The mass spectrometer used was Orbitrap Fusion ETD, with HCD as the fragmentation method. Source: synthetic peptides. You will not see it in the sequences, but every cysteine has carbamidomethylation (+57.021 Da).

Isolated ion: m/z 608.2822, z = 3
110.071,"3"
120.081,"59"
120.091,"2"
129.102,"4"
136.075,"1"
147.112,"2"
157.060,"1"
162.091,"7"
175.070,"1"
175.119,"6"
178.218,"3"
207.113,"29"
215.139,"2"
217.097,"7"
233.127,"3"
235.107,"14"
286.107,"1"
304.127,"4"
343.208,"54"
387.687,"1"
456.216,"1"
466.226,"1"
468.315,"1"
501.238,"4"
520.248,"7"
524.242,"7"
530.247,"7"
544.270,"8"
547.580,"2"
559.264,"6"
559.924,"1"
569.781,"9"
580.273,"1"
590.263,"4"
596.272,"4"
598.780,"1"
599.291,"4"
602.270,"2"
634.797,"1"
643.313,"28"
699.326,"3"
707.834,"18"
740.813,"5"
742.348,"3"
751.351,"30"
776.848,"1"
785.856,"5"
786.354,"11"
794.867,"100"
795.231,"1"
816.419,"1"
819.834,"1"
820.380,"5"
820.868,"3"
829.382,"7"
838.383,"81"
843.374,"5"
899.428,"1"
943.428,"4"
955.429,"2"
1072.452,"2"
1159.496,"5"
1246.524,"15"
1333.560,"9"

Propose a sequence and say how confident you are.
FSSSEFVQHRCDPAR
Confidence in the match: high, 99%

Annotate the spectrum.
110.071 is imm(H), 120.081 is imm(F), 157.060 is SS-H2O internal, 175.070 is SS internal, 175.119 is y1, 207.113 is a2, 217.097 is b2-H2O, 235.107 is b2, 304.127 is b3-H2O, 343.208 is y3, 387.687 is y6++, 456.216 is y7++, 501.238 is y12+++, 520.248 is y8++, 530.247 is y13+++, 559.264 is y14+++, 569.781 is y9++, 602.270 is prec-H2O+++, 634.797 is y10-NH3++, 643.313 is y10++, 699.326 is y11-NH3++, 707.834 is y11++, 740.813 is b12++, 742.348 is y12-H2O++, 751.351 is y12++, 785.856 is y13-H2O++, 786.354 is y13-NH3++, 794.867 is y13++, 829.382 is y14-H2O++, 838.383 is y14++